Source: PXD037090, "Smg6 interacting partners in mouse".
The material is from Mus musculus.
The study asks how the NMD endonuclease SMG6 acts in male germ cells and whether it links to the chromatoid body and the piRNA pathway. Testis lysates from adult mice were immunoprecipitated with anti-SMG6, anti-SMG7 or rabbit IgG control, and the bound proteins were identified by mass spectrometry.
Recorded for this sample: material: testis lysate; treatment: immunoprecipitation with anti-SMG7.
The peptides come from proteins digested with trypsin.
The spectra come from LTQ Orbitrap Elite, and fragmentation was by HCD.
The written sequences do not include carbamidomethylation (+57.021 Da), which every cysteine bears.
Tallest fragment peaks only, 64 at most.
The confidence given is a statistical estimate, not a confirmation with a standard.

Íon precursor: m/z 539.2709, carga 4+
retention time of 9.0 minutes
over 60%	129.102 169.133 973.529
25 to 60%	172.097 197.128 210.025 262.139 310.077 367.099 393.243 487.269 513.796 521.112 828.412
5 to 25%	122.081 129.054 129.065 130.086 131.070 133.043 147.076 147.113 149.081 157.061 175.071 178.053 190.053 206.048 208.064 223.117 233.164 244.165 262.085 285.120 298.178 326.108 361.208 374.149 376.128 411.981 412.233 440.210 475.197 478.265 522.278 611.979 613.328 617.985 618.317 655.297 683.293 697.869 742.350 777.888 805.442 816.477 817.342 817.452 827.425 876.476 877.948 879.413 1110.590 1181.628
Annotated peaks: y1 +K = 147.113, y2 +D = 262.139, y3 +V = 361.208, y7 = 805.442, y8 +A = 876.476, y9 +P = 973.529, y9(2+) = 487.269, y10 +H = 1110.590, y11 +A = 1181.628, y13(2+) +NV = 697.869, y14(2+) +C = 777.888, y15(2+) +T = 828.412, y16(2+) +V = 877.948, y17(3+) +P = 617.985, b2 +SS = 175.071, y1-H2O = 129.102, y1-NH3 = 130.086, y9-H2O(2+) = 478.265, b2-H2O = 157.061, b3-H2O = 285.120, a2 = 147.076, int(PVT) = 298.178, int(CNV) = 374.149, int(TCN) = 376.128, int(VTCN) = 475.197, int(PATNTK) = 613.328, imm C(cam) = 133.043, y17(3+) iso1 = 618.317
Proposed sequence: SSQPVTCNVAHPATNTKVDK
Probability: 99%
Calculated monoisotopic mass: 2153.0535 Da
Error: +0.5 ppm
Backbone bonds with an ion: 14 of 19
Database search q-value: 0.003
Precursor neutral mass: 2153.054 Da
Residues whose order the peaks leave open: N8-V9, T14-K17